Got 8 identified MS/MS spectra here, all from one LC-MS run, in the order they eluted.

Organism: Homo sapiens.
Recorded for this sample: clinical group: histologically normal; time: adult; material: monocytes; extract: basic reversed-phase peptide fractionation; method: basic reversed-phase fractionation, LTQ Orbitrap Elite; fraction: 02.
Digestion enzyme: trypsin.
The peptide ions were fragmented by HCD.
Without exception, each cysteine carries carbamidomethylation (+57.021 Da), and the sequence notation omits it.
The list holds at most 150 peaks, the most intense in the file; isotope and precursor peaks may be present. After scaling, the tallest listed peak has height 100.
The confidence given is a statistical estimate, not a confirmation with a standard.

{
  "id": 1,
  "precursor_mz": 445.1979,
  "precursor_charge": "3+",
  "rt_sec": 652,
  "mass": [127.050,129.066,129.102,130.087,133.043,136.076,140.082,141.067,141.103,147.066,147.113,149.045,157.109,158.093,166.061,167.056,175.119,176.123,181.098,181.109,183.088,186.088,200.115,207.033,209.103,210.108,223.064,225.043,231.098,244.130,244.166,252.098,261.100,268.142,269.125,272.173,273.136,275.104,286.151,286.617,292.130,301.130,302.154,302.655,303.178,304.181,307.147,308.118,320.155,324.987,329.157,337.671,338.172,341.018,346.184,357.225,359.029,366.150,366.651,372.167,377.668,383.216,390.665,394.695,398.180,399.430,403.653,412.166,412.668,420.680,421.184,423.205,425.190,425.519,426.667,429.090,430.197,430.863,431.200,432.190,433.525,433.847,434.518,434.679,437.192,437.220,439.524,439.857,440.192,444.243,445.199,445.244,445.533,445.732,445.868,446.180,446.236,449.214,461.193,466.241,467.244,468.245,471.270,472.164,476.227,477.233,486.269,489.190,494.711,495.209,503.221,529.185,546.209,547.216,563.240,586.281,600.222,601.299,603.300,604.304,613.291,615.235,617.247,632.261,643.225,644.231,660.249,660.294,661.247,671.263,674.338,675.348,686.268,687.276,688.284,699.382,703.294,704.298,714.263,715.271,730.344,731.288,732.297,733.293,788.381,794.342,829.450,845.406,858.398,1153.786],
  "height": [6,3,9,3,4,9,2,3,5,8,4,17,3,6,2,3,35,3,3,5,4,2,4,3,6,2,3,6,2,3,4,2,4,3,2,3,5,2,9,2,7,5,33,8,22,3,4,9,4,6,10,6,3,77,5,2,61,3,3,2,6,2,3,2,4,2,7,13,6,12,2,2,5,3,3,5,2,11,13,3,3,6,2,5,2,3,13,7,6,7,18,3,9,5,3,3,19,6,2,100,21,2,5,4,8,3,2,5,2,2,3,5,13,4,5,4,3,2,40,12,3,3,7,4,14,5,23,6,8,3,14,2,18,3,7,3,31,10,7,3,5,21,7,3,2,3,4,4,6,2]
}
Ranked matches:
  [Carbamyl]-RECGNAHYQR: near certain
Fragment ions: C(cam) immonium at 133.043; Y immonium at 136.076; y1-H2O at 157.109; y1-NH3 at 158.093; y1 at 175.119; y1 iso1 at 176.123; internal AH-CO at 181.109; internal NA at 186.088; b1 at 200.115; internal AH at 209.103; internal AH iso1 at 210.108; internal HY-CO at 273.136; y2-NH3 at 286.151; internal YQ at 292.130; internal HY at 301.130; y4^2 at 302.154; y4^2 iso1 at 302.655; y2 at 303.178; y2 iso1 at 304.181; b2 at 329.157; y5^2 at 337.671; y5^2 iso1 at 338.172; b6^2 at 366.150; internal AHY at 372.167; y6^2 at 394.695; y7^2 at 423.205; b7^2 at 434.679; p-NH3^3 at 439.524; p-NH3^3 iso1 at 439.857; p-NH3^3 iso2 at 440.192; p^3 at 445.199; p^3 iso1 at 445.533; p^3 iso2 at 445.868; y3-NH3 at 449.214; a3 at 461.193; y3 at 466.241; y3 iso1 at 467.244; y3 iso2 at 468.245; b3-NH3 at 472.164; b3 at 489.190; y8-NH3^2 at 494.711; y8^2 at 503.221; b4-NH3 at 529.185; b4 at 546.209; b4 iso1 at 547.216; y4-NH3 at 586.281; y4 at 603.300; y4 iso1 at 604.304; a5 at 632.261; b5-NH3 at 643.225; b5-NH3 iso1 at 644.231; b5 at 660.249; b5 iso1 at 661.247; y5 at 674.338; a6 at 703.294; a6 iso1 at 704.298; b6-NH3 at 714.263; b6-NH3 iso1 at 715.271; b6 at 731.288; b6 iso1 at 732.297; b6 iso2 at 733.293; y6 at 788.381; y7 at 845.406

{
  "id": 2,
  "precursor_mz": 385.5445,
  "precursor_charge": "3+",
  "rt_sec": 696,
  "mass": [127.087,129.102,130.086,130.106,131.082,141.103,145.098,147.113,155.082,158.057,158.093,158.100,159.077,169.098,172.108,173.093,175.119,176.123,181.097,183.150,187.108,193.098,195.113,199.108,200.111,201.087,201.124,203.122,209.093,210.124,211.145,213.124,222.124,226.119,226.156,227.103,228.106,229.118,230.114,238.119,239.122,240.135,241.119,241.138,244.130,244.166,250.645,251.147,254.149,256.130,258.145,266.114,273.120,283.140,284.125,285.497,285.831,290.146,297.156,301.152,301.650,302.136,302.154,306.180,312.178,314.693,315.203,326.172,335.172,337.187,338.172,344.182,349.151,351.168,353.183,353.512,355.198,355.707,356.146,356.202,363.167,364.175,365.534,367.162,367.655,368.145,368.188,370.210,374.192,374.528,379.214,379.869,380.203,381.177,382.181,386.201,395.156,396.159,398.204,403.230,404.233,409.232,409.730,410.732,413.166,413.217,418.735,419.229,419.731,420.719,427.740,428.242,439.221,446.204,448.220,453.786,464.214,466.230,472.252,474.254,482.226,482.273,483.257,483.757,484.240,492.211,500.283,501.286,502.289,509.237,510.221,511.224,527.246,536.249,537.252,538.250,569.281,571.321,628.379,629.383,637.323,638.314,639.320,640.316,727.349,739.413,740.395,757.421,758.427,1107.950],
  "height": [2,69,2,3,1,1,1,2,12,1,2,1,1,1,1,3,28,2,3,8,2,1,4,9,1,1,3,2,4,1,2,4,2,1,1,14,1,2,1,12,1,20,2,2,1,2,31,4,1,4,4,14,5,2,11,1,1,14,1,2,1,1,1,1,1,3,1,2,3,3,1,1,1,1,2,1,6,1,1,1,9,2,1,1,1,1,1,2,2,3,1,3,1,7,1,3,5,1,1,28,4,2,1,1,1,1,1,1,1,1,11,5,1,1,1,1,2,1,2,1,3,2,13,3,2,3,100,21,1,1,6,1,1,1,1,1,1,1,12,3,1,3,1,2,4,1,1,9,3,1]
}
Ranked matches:
  [Carbamyl]-KEPEKPIDR: near certain
Fragment ions: y1-NH3 at 158.093; b1 at 172.108; y1 at 175.119; y1 iso1 at 176.123; internal PI-CO at 183.150; internal EP-CO at 199.108; internal EP-CO iso1 at 200.111; internal ID-CO at 201.124; internal EP-H2O at 209.093; internal PI at 211.145; internal KP at 226.156; internal EP at 227.103; internal EP iso1 at 228.106; internal ID at 229.118; internal EK-H2O at 240.135; internal EK-H2O iso1 at 241.138; y4^2 at 250.645; y4^2 iso1 at 251.147; internal EK at 258.145; y2-NH3 at 273.120; b2-H2O at 283.140; b2-NH3 at 284.125; y7^3 at 285.497; y7^3 iso1 at 285.831; y2 at 290.146; b2 at 301.152; b2 iso1 at 302.154; y5-NH3^2 at 306.180; y5^2 at 314.693; internal PID at 326.172; internal PEK-H2O at 337.187; internal PEK at 355.198; internal EPE at 356.146; internal PEK iso1 at 356.202; b6-NH3^2 at 368.188; a3 at 370.210; y6^2 at 379.214; p-NH3^3 at 379.869; p-NH3^3 iso1 at 380.203; b3-NH3 at 381.177; b3-NH3 iso1 at 382.181; b3 at 398.204; y3 at 403.230; y3 iso1 at 404.233; y7-H2O^2 at 418.735; y7-NH3^2 at 419.229; y7-NH3^2 iso1 at 419.731; y7^2 at 427.740; y7^2 iso1 at 428.242; y4-H2O at 482.273; y4-NH3 at 483.257; internal EPEK at 484.240; y4 at 500.283; y4 iso1 at 501.286; y4 iso2 at 502.289; b4-H2O at 509.237; b4-NH3 at 510.221; b4-NH3 iso1 at 511.224; b4 at 527.246; y5 at 628.379; y5 iso1 at 629.383; b5-NH3 at 638.314; b5-NH3 iso1 at 639.320; y6-H2O at 739.413; y6-NH3 at 740.395; y6 at 757.421; y6 iso1 at 758.427

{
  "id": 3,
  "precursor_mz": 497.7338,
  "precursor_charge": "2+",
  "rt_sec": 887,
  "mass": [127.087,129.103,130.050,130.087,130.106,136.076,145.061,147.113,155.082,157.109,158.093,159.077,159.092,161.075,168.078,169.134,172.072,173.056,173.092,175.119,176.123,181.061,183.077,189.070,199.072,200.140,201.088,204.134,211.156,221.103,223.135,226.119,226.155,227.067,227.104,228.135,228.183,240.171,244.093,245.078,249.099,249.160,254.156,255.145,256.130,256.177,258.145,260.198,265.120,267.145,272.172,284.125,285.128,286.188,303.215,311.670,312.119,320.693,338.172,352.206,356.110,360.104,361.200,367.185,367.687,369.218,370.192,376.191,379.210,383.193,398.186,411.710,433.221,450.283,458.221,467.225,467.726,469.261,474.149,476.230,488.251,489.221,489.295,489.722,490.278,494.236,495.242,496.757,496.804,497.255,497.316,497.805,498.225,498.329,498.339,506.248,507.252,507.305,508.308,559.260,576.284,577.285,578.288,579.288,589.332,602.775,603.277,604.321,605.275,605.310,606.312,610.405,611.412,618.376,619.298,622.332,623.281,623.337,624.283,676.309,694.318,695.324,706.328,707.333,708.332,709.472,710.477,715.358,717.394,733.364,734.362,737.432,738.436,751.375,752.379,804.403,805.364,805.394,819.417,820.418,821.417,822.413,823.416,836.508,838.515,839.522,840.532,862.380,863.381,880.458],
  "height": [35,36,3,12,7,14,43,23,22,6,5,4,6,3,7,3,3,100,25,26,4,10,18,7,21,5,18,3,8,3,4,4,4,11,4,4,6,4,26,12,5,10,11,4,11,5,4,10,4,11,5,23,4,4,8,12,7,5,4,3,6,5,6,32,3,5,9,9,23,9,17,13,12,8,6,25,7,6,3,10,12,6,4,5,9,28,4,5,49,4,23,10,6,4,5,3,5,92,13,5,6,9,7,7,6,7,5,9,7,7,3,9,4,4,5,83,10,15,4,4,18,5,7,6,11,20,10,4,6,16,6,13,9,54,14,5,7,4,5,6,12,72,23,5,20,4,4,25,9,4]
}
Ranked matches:
  [Carbamyl]-EAEDGFRK: near certain
Fragment ions: y1-H2O at 129.103; y1-NH3 at 130.087; y1-H2O iso1 at 130.106; a1 at 145.061; y1 at 147.113; b1 at 173.056; internal AE-CO at 173.092; internal AE-H2O at 183.077; internal AE at 201.088; internal ED-H2O at 227.067; b2 at 244.093; internal ED at 245.078; y4^2 at 254.156; y2-NH3 at 286.188; y2 at 303.215; y5^2 at 311.670; internal GFR at 361.200; y6-H2O^2 at 367.185; y6-H2O^2 iso1 at 367.687; y6^2 at 376.191; y7^2 at 411.710; y3 at 450.283; internal DGFR at 476.230; p-NH3^2 at 489.221; y4-H2O at 489.295; p-NH3^2 iso1 at 489.722; y4-NH3 at 490.278; y4 at 507.305; y4 iso1 at 508.308; y5-H2O at 604.321; y5-NH3 at 605.310; y5-NH3 iso1 at 606.312; y5 at 622.332; y5 iso1 at 623.337; y6-H2O at 733.364; y6-H2O iso1 at 734.362; y6 at 751.375; y6 iso1 at 752.379; y7-H2O at 804.403; y7 at 822.413; y7 iso1 at 823.416

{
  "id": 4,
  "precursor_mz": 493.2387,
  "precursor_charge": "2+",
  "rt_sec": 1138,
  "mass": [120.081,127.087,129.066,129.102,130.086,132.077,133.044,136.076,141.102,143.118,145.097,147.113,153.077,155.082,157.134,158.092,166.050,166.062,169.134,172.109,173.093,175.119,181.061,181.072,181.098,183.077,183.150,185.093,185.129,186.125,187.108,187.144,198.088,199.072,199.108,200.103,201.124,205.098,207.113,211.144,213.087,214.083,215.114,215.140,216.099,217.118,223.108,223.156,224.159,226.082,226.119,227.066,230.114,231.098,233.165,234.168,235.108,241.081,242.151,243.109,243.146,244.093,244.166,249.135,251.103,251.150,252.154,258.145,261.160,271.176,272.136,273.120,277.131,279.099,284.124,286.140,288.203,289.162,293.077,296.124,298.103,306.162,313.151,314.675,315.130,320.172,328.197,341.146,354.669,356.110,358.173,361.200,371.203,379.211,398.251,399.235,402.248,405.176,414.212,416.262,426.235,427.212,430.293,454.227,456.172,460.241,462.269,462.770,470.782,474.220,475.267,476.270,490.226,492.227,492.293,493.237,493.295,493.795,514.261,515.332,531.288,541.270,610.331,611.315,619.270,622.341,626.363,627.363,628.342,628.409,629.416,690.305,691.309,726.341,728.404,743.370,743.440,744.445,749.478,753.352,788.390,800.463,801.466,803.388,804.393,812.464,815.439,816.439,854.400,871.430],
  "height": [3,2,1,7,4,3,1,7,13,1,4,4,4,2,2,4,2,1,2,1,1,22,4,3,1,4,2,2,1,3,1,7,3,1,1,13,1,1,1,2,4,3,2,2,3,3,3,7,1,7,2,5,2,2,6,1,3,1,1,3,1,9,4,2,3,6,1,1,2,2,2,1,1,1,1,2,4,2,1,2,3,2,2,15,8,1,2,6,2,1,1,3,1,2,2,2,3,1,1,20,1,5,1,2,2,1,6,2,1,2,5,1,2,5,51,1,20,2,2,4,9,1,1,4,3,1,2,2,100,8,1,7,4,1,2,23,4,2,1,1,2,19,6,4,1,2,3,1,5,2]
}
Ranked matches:
  [Carbamyl]-AQDPDQLR: near certain
Fragment ions: y1-NH3 at 158.092; y1 at 175.119; internal DP-CO at 185.093; internal DP at 213.087; a2 at 215.114; internal QD-CO at 216.099; b2-NH3 at 226.082; internal QL at 242.151; b2 at 243.109; internal QD at 244.093; y2-NH3 at 271.176; y2 at 288.203; y5-NH3^2 at 306.162; y5^2 at 314.675; internal QDP at 341.146; y3-H2O at 398.251; y3-NH3 at 399.235; y3 at 416.262; y7-H2O^2 at 427.212; internal PDQL at 454.227; internal QDPD at 456.172; p^2 at 493.237; y4-NH3 at 514.261; y4 at 531.288; y5-H2O at 610.331; y5-NH3 at 611.315; y5 at 628.342; y6-NH3 at 726.341; y6 at 743.370; y7-NH3 at 854.400; y7 at 871.430

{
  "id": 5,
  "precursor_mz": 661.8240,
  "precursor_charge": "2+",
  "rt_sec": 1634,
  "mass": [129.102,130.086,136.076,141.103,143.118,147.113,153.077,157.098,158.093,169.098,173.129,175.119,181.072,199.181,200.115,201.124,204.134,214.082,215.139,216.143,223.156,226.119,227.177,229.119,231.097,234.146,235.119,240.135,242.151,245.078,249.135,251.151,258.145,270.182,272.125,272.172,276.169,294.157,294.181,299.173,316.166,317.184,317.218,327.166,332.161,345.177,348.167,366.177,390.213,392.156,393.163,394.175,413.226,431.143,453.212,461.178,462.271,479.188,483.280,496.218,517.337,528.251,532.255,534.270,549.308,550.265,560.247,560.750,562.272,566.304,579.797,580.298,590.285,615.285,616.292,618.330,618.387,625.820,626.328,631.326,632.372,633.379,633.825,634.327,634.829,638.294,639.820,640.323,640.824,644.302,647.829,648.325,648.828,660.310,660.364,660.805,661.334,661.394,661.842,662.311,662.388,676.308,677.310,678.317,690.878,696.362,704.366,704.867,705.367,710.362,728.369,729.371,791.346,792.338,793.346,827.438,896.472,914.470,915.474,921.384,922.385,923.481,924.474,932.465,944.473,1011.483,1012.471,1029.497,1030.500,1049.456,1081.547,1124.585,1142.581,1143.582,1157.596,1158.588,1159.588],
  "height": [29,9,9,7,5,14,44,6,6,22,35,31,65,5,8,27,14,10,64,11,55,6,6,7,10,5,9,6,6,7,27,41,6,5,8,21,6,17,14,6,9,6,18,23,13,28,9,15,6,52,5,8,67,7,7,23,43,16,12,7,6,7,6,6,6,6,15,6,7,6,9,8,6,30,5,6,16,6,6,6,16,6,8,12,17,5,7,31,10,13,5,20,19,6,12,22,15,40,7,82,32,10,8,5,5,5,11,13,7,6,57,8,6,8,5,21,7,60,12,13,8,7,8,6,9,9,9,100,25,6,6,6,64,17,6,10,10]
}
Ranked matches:
  [Carbamyl]-HLDSVLSDHTR: near certain
Fragment ions: a1 at 153.077; y1-NH3 at 158.093; y1 at 175.119; b1 at 181.072; y2 at 276.169; b2 at 294.157; y3 at 413.226; internal LSDH at 453.212; b4 at 496.218; y4 at 528.251; y5 at 615.285; y5 iso1 at 616.292; y6-H2O at 710.362; y6 at 728.369; y6 iso1 at 729.371; y7 at 827.438; y8 at 914.470; y8 iso1 at 915.474; y9-H2O at 1011.483; y9-NH3 at 1012.471; y9 at 1029.497; y9 iso1 at 1030.500; y10 at 1142.581; y10 iso1 at 1143.582

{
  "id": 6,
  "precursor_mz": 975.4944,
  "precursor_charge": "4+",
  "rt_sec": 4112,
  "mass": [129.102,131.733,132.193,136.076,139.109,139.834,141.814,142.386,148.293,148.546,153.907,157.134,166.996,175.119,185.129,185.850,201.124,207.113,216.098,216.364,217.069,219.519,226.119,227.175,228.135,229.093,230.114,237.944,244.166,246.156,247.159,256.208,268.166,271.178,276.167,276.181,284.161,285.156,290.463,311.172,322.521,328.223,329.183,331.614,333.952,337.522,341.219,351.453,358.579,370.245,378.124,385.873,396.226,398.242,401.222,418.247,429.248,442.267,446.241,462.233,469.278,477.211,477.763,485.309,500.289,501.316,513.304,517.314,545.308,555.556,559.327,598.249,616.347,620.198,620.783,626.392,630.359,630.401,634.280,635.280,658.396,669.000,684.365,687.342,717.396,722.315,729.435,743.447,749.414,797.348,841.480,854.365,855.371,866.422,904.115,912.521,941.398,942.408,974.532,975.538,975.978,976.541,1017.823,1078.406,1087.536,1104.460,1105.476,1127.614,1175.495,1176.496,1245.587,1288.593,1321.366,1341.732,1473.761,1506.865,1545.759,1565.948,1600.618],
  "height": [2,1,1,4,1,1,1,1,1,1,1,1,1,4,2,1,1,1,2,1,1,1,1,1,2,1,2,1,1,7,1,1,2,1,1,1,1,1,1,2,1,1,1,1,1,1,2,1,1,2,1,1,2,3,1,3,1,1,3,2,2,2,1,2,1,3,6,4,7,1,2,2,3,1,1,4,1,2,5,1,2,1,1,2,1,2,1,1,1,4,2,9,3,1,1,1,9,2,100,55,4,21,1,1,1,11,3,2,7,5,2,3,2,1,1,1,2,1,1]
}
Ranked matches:
  ALTQVLSQANTGGVQSTLLLNNEGSLLAYSGYGDTDAR isolated at M+1: very likely
Fragment ions: Y immonium at 136.076; a2 at 157.134; y1 at 175.119; b2 at 185.129; internal LS at 201.124; internal SQ at 216.098; internal LL at 227.175; internal QV at 228.135; internal NN at 229.093; internal TQ at 230.114; y2 at 246.156; y2 iso1 at 247.159; b3-H2O at 268.166; internal GVQ at 285.156; internal TQV-H2O at 311.172; internal TLL at 328.223; internal TQV at 329.183; internal QVL at 341.219; b4-H2O at 396.226; internal LTQV at 442.267; y4 at 462.233; a5 at 485.309; b5 at 513.304; b6 at 626.392; y6 at 634.280; y6 iso1 at 635.280; y7 at 797.348; b8 at 841.480; y8 at 854.365; y8 iso1 at 855.371; b9 at 912.521; y9 at 941.398; y9 iso1 at 942.408; y10 at 1104.460; b11 at 1127.614; y11 at 1175.495; y11 iso1 at 1176.496; y12 at 1288.593

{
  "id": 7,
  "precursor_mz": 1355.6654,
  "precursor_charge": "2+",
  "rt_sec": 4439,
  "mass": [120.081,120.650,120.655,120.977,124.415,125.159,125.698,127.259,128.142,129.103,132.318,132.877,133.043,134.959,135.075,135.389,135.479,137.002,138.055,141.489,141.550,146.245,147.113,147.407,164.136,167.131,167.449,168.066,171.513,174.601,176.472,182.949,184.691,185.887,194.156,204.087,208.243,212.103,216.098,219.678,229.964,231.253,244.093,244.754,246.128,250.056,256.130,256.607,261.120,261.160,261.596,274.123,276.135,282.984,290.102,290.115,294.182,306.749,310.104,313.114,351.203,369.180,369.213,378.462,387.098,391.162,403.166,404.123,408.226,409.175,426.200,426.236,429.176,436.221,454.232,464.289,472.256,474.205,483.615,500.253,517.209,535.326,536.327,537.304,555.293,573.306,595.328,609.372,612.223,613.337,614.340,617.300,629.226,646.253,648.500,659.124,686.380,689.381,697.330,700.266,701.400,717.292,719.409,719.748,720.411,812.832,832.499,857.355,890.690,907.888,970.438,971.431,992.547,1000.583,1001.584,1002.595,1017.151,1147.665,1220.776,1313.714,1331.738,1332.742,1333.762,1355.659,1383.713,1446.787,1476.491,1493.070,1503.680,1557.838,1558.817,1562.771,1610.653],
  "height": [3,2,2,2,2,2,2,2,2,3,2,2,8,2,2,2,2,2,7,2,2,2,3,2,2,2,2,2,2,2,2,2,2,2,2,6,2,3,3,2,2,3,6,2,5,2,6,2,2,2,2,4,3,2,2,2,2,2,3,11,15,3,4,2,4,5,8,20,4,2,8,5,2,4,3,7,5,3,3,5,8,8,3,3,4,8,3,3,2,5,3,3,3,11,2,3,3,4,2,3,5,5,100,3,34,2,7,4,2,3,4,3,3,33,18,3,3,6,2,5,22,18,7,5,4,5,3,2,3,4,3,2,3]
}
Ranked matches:
  NECLEAGTLFQDPSFPAIPSALGFK isolated at M+1: very likely
Fragment ions: F immonium at 120.081; y1-H2O at 129.103; C(cam) immonium at 133.043; y1 at 147.113; a2 at 216.098; b2 at 244.093; internal CL-CO at 246.128; internal PSA at 256.130; internal LF at 261.160; internal CL at 274.123; internal FQ at 276.135; y2 at 294.182; y3 at 351.203; internal AIPS at 369.213; b3-NH3 at 387.098; internal FQD at 391.162; internal ECL at 403.166; b3 at 404.123; internal PSALG at 426.236; y4 at 464.289; internal CLEA at 474.205; internal PSFPA at 500.253; b4 at 517.209; y5 at 535.326; y5 iso1 at 536.327; internal PAIPSA at 537.304; internal PSALGF at 573.306; internal PSFPAI at 613.337; internal PSFPAI iso1 at 614.340; b5-NH3 at 629.226; b5 at 646.253; b6-NH3 at 700.266; y7-H2O at 701.400; b6 at 717.292; y7 at 719.409; y7 iso1 at 720.411; y8 at 832.499; b8-H2O at 857.355; b9-H2O at 970.438; y10 at 1000.583; y10 iso1 at 1001.584; y10 iso2 at 1002.595; y11 at 1147.665; y13-H2O at 1313.714; y13 at 1331.738; y13 iso1 at 1332.742; y14 at 1446.787

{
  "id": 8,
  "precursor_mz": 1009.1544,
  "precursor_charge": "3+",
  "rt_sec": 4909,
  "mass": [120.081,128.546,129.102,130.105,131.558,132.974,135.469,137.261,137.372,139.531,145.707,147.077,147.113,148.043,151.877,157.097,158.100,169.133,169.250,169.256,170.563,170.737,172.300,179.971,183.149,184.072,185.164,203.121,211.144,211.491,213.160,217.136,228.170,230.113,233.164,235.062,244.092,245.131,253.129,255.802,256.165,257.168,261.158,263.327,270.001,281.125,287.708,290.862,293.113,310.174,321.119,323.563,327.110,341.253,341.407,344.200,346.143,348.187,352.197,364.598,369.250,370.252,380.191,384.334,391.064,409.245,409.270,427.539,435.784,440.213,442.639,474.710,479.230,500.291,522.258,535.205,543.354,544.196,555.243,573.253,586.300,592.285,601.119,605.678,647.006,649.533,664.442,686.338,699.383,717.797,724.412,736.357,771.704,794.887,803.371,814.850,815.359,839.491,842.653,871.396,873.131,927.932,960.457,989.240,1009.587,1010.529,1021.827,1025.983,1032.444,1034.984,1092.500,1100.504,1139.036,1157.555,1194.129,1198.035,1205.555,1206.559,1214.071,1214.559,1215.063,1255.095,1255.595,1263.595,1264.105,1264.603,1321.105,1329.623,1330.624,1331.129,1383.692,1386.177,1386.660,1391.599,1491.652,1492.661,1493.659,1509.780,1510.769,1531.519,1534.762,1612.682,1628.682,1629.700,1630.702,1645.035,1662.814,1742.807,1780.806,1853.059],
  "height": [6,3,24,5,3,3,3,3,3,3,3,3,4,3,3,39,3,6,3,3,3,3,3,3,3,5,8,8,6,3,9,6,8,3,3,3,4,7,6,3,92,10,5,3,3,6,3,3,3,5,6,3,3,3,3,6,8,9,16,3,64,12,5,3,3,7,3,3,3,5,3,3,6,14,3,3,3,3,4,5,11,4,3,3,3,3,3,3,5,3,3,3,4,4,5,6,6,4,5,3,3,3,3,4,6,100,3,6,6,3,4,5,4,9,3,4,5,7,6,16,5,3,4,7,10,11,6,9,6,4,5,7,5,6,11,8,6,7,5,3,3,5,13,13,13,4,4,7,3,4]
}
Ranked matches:
  [Carbamyl]-LVLMVDLDQTLIHTTEQHCQQMSNK: near certain
Fragment ions: a1 at 129.102; a1 iso1 at 130.105; y1 at 147.113; b1 at 157.097; b1 iso1 at 158.100; internal VL-CO at 185.164; internal VL at 213.160; internal LM-CO at 217.136; a2 at 228.170; internal QT at 230.113; internal DQ at 244.092; internal LM at 245.131; b2 at 256.165; b2 iso1 at 257.168; y2 at 261.158; a3 at 341.253; internal VLM at 344.200; internal MVD at 346.143; y3 at 348.187; internal IHT at 352.197; b3 at 369.250; b3 iso1 at 370.252; y4 at 479.230; b4 at 500.291; y13^2 at 814.850; y14^2 at 871.396; y15^2 at 927.932; y8 at 1032.444; y20-NH3^2 at 1205.555; y20^2 at 1214.071; y21-NH3^2 at 1255.095; y21-NH3^2 iso1 at 1255.595; y21^2 at 1263.595; y21^2 iso1 at 1264.105; y21^2 iso2 at 1264.603; y12 at 1491.652; y12 iso1 at 1492.661; y12 iso2 at 1493.659; y13 at 1628.682